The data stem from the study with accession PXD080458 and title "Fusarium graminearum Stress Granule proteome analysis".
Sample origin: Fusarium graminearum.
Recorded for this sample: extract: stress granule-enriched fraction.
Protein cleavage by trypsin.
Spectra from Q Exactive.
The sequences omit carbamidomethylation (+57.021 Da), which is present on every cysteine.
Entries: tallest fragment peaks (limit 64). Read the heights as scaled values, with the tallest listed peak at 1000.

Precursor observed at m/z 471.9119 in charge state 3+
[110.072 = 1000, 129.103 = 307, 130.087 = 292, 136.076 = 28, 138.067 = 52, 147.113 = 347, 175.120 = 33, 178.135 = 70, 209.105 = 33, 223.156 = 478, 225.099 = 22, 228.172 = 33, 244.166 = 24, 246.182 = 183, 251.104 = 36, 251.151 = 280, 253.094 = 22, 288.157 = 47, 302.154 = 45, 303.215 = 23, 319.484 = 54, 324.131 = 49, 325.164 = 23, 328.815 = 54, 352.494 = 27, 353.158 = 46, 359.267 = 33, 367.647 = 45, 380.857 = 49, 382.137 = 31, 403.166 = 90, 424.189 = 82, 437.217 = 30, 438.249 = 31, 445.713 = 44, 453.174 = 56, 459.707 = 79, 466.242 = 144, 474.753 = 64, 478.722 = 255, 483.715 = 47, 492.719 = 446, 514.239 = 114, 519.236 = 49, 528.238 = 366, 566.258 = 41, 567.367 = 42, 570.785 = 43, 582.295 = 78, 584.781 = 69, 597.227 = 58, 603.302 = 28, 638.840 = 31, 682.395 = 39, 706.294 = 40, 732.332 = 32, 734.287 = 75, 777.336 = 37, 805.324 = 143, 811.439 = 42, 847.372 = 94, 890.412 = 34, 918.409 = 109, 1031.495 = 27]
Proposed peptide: HISGAHEDHAIVK
Confidence in the match: 99%
PTMs: none | Elemental formula: C61H96N20O19 | Precursor error: -1.5 ppm | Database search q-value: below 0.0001 | Source protein: Anaphase-promoting complex subunit 4 WD40 domain-containing protein (FUG_LOCUS187945, A0A2H3G3A5) | Residues: 404-416 | Observed mass: 1412.714 Da | Residues whose order the peaks leave open: S3-A5
Marked peaks: 147.113 = y(1) +K; 246.182 = y(2) +V; 359.267 = y(3) +I; 567.367 = y(5) +HA; 682.395 = y(6) +D; 811.439 = y(7) +E; 474.753 = y(8)++ +H; 582.295 = y(11)++ +SGA; 638.840 = y(12)++ +I; 251.151 = b(2) +HI; 466.242 = b(5) +SGA; 603.302 = b(6) +H; 302.154 = b(6)++; 847.372 = b(8) +ED; 424.189 = b(8)++; 492.719 = b(9)++ +H; 528.238 = b(10)++ +A; 584.781 = b(11)++ +I; 129.103 = y(1)-H2O; 130.087 = y(1)-NH3; 228.172 = y(2)-H2O; 483.715 = b(9)-H2O++; 519.236 = b(10)-H2O++; 223.156 = a(2); 438.249 = a(5); 209.105 = int AH; 225.099 = int DH-CO; 253.094 = int DH; 324.131 = int DHA; 353.158 = int SGAH; 382.137 = int HED; 437.217 = int DHAI; 453.174 = int AHED; 110.072 = H immonium